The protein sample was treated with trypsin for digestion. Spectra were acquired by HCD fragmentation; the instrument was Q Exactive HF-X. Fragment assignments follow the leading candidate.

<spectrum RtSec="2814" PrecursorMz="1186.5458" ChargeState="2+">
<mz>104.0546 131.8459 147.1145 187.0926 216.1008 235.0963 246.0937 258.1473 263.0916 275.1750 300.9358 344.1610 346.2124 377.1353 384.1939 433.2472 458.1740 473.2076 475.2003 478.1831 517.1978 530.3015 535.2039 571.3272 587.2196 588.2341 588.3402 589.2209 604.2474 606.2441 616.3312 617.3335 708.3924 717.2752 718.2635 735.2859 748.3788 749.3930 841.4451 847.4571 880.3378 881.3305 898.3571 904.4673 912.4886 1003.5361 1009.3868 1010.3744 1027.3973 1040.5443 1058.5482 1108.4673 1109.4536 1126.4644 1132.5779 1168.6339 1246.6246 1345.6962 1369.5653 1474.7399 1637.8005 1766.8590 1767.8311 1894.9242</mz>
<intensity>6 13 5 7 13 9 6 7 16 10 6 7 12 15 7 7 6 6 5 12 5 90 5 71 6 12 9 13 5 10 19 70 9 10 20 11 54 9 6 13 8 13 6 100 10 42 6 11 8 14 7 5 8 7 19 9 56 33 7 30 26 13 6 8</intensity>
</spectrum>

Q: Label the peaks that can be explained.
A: y1 +K at 147.1145, y2 +Q at 275.1750, y3 +A at 346.2124, y4 +S at 433.2472, y5 +P at 530.3015, y6 +S at 617.3335, y7 +M at 748.3788, y9 +GV at 904.4673, y10 +V at 1003.5361, y11 +E at 1132.5779, y12 +N at 1246.6246, y13 +V at 1345.6962, y14 +E at 1474.7399, y15 +Y at 1637.8005, y16 +E at 1766.8590, y18 +GA at 1894.9242, b2 +MM at 263.0916, b3 +N at 377.1353, b4 +T at 478.1831, b5 +G at 535.2039, b6 +A at 606.2441, b7 +E at 735.2859, b8 +Y at 898.3571, b9 +E at 1027.3973, b10 +V at 1126.4644, b12 +NE at 1369.5653, y2-NH3 at 258.1473, b5-H2O at 517.1978, b6-H2O at 588.2341, b6-NH3 at 589.2209, b7-H2O at 717.2752, b7-NH3 at 718.2635, b8-H2O at 880.3378, b8-NH3 at 881.3305, b9-H2O at 1009.3868, b9-NH3 at 1010.3744, b10-H2O at 1108.4673, a2 at 235.0963, internal NT at 216.1008, internal MN at 246.0937, internal NTGA at 344.1610, internal PSAQ at 384.1939, imm M at 104.0546

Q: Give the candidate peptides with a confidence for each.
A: MMNTGAEYEVNEVGVMSPSAQK
Estimated confidence: near certain, 99%
Alternatives: none close

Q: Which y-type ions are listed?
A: y1, y2, y3, y4, y5, y6, y7, y9, y10, y11, y12, y13, y14, y15, y16 and y18.

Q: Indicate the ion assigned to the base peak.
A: The peak at m/z 904.4673 is y9: the last 9 residues (GVMSPSAQK), charge 1+.

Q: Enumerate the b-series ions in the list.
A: b2, b3, b4, b5, b6, b7, b8, b9, b10 and b12.

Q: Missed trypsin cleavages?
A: No, none.